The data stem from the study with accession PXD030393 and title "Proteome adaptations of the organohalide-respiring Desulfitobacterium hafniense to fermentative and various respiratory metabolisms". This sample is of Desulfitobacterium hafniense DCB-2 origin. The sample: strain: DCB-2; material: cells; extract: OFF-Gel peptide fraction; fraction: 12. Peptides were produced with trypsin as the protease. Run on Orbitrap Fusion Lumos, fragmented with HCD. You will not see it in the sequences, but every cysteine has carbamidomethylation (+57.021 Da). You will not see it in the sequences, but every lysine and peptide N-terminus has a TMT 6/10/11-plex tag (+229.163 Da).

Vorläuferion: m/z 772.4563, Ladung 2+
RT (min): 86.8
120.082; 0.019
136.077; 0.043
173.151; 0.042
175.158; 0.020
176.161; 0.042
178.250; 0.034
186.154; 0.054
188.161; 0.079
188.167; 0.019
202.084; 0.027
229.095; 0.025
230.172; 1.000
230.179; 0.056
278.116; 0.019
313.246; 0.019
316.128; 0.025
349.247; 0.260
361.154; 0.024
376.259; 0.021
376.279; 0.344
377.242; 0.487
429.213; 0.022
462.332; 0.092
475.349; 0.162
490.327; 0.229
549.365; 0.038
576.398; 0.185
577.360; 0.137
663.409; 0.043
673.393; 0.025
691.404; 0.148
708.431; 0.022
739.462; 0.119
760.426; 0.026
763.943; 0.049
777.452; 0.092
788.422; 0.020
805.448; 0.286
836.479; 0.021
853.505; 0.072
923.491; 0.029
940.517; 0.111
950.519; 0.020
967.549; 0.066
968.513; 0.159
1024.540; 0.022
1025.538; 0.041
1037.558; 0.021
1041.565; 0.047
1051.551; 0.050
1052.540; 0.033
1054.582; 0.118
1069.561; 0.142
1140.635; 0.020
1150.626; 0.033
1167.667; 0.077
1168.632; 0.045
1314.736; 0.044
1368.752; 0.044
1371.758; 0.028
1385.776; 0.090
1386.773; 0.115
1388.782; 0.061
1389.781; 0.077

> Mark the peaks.
376.28 y1 +K, 475.35 y2 +V, 576.40 y3 +T, 739.46 y4 +Y, 853.51 y5 +N, 967.55 y6 +N, 1054.58 y7 +S, 1167.67 y8 +L, 377.24 b1 +F, 490.33 b2 +L, 577.36 b3 +S, 691.40 b4 +N, 805.45 b5 +N, 968.51 b6 +Y, 1069.56 b7 +T, 1168.63 b8 +V, 836.48 y5-NH3, 950.52 y6-NH3, 1037.56 y7-NH3, 673.39 b4-H2O, 788.42 b5-NH3, 1051.55 b7-H2O, 1052.54 b7-NH3, 1150.63 b8-H2O, 349.25 a1, 462.33 a2, 549.37 a3, 663.41 a4, 777.45 a5, 940.52 a6, 1041.57 a7, 1140.64 a8, 763.94 prec-NH3 2+, 202.08 int. SN, 229.10 int. NN, 278.12 int. NY, 316.13 int. SNN, 429.21 int. LSNN, 120.08 immonium F, 136.08 immonium Y, 230.17 intact tag

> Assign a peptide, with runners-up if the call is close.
{"FLSNNYTVK": 0.99}

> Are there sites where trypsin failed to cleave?
Count: 0.

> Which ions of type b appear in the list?
b1, b2, b3, b4, b5, b6, b7 and b8.

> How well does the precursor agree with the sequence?
The theoretical value, m/z 772.4479, yields a relative error of +10.9 ppm.

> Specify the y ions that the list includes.
y1, y2, y3, y4, y5, y6, y7 and y8.